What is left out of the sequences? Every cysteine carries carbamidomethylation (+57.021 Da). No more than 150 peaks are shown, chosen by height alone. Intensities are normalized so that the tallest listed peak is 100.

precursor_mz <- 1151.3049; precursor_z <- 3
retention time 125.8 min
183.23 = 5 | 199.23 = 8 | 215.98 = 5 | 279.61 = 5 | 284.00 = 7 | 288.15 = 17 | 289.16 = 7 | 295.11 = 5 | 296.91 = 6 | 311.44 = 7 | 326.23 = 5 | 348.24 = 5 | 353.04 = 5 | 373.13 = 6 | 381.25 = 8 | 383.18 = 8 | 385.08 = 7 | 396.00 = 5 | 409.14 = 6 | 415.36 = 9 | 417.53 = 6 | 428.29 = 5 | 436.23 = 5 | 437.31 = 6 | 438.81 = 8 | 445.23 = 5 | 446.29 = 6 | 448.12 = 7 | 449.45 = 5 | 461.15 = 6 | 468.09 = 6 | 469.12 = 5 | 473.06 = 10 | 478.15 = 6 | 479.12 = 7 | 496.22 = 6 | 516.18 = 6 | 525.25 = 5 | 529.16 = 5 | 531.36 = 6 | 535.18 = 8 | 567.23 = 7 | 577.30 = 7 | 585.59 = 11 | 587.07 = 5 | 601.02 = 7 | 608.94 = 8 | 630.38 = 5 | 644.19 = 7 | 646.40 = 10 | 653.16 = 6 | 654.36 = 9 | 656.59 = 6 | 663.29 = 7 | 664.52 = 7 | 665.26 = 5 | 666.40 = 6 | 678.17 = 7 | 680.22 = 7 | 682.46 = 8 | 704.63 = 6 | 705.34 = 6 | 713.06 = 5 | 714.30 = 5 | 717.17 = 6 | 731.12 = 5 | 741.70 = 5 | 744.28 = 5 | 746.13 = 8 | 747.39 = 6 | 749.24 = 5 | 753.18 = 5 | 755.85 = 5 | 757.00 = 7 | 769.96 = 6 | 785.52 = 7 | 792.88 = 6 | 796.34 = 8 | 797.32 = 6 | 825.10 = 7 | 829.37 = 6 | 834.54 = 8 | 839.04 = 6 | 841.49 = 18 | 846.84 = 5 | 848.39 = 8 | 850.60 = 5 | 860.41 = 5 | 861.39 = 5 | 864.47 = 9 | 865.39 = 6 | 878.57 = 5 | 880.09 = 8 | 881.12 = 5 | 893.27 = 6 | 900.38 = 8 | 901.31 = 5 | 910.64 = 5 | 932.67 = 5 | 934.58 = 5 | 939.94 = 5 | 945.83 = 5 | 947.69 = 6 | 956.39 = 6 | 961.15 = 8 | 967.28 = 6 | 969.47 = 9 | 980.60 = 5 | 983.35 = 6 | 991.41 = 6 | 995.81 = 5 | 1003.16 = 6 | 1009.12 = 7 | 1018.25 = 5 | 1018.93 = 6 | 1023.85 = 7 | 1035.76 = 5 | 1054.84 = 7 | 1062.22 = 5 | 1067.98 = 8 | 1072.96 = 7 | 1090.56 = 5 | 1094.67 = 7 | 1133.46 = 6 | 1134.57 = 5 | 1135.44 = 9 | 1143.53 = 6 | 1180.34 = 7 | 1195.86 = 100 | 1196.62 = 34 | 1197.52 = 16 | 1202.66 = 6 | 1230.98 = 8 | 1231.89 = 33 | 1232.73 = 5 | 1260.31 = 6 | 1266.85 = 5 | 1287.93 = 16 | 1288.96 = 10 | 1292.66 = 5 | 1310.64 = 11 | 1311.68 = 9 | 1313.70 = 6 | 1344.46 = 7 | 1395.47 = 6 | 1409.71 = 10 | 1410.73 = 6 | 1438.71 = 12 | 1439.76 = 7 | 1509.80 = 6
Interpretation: VVSQYSTLLAPLAVDSVLSVVDPEKPEIVDLR
Certainty: good, 90%
Also possible: -
Mass error: +1.9 ppm
Matched intensity: 22%
Bond coverage: 11 of 31
Protein: T-complex protein 1 subunit delta (LOC101246121, A0A3Q7FU69)
Species: Solanum lycopersicum
Assignments: 1195.86 is y22++, 841.49 is y7, 288.15 is y2, 1287.93 is y24++, 1438.71 is y27++, 1310.64 is y11, 1409.71 is y12, 969.47 is y8, 1311.68 is y11 M+1, 1230.98 is y23++, 383.18 is b7++, 577.30 is b5, 991.41 is b9, 1410.73 is y12 M+1, 860.41 is b8-H2O, 1292.66 is y11-H2O, 1090.56 is y20++

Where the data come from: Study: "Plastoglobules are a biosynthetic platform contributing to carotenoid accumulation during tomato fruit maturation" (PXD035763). The specimen is from Solanum lycopersicum. The sample: strain: Micro-Tom; material: fruit plastoglobules. Proteolysis was carried out with trypsin. Run on Orbitrap Exploris 480. Low-resolution MS/MS; allow 0.5 m/z on fragment masses.